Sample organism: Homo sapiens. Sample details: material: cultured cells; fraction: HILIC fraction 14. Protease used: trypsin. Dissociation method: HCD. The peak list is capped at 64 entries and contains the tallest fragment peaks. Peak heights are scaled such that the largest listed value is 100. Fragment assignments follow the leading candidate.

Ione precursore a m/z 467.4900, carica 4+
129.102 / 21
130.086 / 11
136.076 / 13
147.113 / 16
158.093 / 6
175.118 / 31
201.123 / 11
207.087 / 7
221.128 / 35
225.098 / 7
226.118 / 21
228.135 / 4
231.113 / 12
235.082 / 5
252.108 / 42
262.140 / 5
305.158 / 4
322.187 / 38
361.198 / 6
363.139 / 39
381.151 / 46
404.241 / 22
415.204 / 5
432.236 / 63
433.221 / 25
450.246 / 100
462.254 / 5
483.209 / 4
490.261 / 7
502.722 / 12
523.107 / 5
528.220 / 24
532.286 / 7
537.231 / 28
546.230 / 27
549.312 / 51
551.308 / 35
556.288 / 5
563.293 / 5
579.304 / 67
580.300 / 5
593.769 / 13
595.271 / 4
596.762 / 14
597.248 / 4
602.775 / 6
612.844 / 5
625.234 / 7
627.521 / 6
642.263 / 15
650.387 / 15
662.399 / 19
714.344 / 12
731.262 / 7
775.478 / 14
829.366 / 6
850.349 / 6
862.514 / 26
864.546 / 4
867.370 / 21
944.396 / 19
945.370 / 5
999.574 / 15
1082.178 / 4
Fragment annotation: 158.093 (y1-NH3) | 175.118 (y1) | 201.123 (internal-SL) | 207.087 (internal-HS-H2O) | 225.098 (internal-HS) | 226.118 (internal-PQ) | 228.135 (internal-VQ) | 235.082 (b2-NH3) | 252.108 (b2) | 305.158 (y2-NH3) | 322.187 (y2) | 363.139 (b3-H2O) | 381.151 (b3) | 432.236 (y3-H2O) | 433.221 (y3-NH3) | 450.246 (y3) | 502.722 (b8++) | 528.220 (b4) | 532.286 (y4-NH3) | 537.231 (b9-H2O++) | 546.230 (b9++) | 549.312 (y4) | 563.293 (internal-PQHSL) | 593.769 (b10-H2O++) | 602.775 (b10++) | 612.844 (y10++) | 625.234 (b5-NH3) | 642.263 (b5) | 662.399 (y5) | 775.478 (y6) | 850.349 (b7-NH3) | 862.514 (y7) | 867.370 (b7) | 999.574 (y8)
Proposed peptide: HNEFNPQHSLLVQFR via the M+1 peak
Match probability: 90%
Monoisotopic mass: 1864.9333 Da
Matched intensity: 66%
Bonds covered: 12 of 14
Protein: Mothers against decapentaplegic homolog 5 (SMAD5, Q99717)
Taxon: Homo sapiens
Precursor neutral mass: 1865.931 Da (M+1 peak)